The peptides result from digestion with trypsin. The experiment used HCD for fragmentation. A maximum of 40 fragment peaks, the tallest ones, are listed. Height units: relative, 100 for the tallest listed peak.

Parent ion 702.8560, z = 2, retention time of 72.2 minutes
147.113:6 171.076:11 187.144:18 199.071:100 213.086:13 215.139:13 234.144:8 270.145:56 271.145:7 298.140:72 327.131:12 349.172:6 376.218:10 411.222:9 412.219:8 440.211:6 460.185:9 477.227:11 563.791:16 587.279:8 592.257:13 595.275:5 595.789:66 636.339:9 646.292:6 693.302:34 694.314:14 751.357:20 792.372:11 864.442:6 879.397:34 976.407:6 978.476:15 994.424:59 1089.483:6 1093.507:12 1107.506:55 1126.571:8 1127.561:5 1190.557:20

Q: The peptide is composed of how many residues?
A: Its length is 12 residues.

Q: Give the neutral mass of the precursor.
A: Applying (m/z − 1.00728) × 2 yields 1403.697 Da.

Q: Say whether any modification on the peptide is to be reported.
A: Reportable modification: yes; oxidation on M8.

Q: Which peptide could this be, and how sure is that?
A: LTPDNIDM[+15.9949]ITQK, probability 99%

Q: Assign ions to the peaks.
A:
147.113: y1
376.218: y3
636.339: y5
751.357: y6
864.442: y7
978.476: y8
1093.507: y9
1190.557: y10
595.789: y10^2+
215.139: b2
1126.571: y10-64
563.791: y10-64^2+
587.279: y10-17^2+
187.144: a2
327.131: int PDN
440.211: int PDNI

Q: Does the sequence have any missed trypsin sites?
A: It has none.

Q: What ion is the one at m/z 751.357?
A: Identity of m/z 751.357: y6 - the last 6 residues (DMITQK), charge 1+.